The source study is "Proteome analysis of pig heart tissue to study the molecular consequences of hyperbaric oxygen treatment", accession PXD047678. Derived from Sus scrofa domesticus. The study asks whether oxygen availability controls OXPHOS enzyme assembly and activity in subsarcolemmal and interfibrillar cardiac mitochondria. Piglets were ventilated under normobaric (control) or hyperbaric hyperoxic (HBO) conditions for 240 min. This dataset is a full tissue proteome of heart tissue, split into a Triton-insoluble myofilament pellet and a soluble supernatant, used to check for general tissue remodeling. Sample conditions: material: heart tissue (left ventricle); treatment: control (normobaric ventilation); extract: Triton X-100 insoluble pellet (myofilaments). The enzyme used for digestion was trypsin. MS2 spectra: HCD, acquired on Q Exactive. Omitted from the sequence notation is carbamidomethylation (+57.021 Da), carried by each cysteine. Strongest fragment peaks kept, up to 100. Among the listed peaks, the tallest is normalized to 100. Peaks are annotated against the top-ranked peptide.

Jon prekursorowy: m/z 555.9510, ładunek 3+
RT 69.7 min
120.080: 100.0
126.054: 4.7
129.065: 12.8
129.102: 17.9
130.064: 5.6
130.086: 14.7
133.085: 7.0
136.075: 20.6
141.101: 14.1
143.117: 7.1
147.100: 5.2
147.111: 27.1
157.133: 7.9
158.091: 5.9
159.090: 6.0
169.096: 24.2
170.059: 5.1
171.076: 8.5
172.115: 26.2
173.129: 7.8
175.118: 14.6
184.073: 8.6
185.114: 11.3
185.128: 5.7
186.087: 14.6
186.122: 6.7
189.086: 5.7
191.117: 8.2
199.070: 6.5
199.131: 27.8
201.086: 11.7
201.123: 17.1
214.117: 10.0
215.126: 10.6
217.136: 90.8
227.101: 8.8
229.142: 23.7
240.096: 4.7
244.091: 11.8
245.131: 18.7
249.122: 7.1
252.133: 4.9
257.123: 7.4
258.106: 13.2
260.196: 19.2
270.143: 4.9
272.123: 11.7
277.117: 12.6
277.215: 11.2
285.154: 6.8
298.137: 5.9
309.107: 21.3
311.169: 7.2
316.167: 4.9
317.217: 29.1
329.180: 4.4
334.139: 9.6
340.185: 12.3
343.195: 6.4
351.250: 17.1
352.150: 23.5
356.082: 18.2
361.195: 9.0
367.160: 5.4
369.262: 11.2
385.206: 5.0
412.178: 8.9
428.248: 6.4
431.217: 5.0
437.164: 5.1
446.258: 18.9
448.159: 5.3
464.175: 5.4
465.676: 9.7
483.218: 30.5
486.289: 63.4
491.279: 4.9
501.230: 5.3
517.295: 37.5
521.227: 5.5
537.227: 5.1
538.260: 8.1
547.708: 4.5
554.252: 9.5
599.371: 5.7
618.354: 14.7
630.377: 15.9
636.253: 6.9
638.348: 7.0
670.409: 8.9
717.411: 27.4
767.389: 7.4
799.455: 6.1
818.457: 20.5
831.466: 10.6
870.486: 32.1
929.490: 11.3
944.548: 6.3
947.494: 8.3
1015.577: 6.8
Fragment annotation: 147.111: y1 +K, 260.196: y2 +L, 317.217: y3 +G, 446.258: y4 +E, 517.295: y5 +A, 630.377: y6 +L, 717.411: y7 +S, 818.457: y8 +T, 947.494: y9 +E, 501.230: b5, 129.102: y1-H2O, 130.086: y1-NH3, 428.248: y4-H2O, 929.490: y9-H2O, 199.070: b2-H2O, 298.137: b3-H2O, 412.178: b4-H2O, 483.218: b5-H2O, 554.252: b6-H2O, 189.086: a2, 240.096: AEG-H2O internal, 257.123: NAA internal, 258.106: AEG internal, 285.154: VNA internal, 120.080: immonium F
Suggested sequence: ESVNAAFETSLAEGLK, probability 99%
Formula: C72H116N18O27 | Calculated mass: 1664.8257 Da | Precursor error: +3.3 ppm | Observed mass: 1664.831 Da